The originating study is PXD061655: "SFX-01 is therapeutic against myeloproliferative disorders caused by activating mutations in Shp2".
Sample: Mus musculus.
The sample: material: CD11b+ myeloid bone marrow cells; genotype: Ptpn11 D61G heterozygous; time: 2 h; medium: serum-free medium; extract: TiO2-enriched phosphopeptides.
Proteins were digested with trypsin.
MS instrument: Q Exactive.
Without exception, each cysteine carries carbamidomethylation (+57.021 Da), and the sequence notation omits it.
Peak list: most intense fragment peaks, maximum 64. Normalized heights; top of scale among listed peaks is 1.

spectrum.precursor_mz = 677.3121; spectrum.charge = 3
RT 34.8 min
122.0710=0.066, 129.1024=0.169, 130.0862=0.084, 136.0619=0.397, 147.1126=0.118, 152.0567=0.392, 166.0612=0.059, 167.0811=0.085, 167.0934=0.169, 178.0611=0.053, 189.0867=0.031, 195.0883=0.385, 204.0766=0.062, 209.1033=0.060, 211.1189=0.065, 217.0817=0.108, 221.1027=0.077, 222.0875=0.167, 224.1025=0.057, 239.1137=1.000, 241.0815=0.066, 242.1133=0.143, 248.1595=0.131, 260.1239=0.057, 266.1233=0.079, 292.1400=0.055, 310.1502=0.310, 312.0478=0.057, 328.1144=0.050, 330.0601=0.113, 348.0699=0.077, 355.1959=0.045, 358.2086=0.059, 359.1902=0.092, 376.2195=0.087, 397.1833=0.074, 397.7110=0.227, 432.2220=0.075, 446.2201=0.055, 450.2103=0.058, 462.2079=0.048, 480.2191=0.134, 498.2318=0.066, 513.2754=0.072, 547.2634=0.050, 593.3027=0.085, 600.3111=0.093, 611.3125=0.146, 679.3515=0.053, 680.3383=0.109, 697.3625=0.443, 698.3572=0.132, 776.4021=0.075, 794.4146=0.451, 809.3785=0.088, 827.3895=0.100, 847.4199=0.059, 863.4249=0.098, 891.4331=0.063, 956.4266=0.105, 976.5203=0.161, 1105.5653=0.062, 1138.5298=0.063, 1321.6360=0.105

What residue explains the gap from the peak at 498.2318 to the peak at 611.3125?
Observed difference: 113.0807. Matching residue: leucine or isoleucine (L/I). Residue mass: 113.0841.

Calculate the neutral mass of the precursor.
2028.914 Da = 3 × (m/z − 1.00728).

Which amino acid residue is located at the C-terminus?
The residue is lysine (K).

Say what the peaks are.
129.1024 y1-H2O | 130.0862 y1-NH3 | 147.1126 y1 | 189.0867 internal ST | 209.1033 internal HA | 211.1189 a2 | 217.0817 internal SE | 221.1027 b2-H2O | 239.1137 b2 | 242.1133 internal AST-H2O | 248.1595 y2 | 260.1239 internal AST | 266.1233 internal HQ | 292.1400 b3-H2O | 310.1502 b3 | 358.2086 y3-H2O | 359.1902 y3-NH3 | 376.2195 y3 | 397.1833 b4 | 397.7110 y7++ | 432.2220 y8-H3PO4++ | 450.2103 internal PSHQ | 480.2191 b5-H2O | 498.2318 b5 | 513.2754 y4 | 547.2634 internal PPSHQ | 593.3027 b6-H2O | 600.3111 y5 | 611.3125 b6 | 679.3515 y6-H2O | 680.3383 b7-H2O | 697.3625 y6 | 776.4021 y7-H2O | 794.4146 y7 | 809.3785 b8-H2O | 827.3895 b8 | 847.4199 y16-H3PO4++ | 956.4266 b9 | 976.5203 y9-H3PO4 | 1105.5653 y10-H3PO4 | 1138.5298 b11-H3PO4 | 1321.6360 y12-H3PO4

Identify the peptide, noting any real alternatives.
THASTLSEELS[Phospho]PPSHQTK [99%]

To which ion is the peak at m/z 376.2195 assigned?
mz=376.2195; ion=y3; description=the last 3 residues (QTK), charge 1+

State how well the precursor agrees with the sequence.
Computed m/z 677.3124, giving -0.4 ppm error.

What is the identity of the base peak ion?
Peak at m/z 239.1137, assigned b2: the first 2 residues (TH), charge 1+.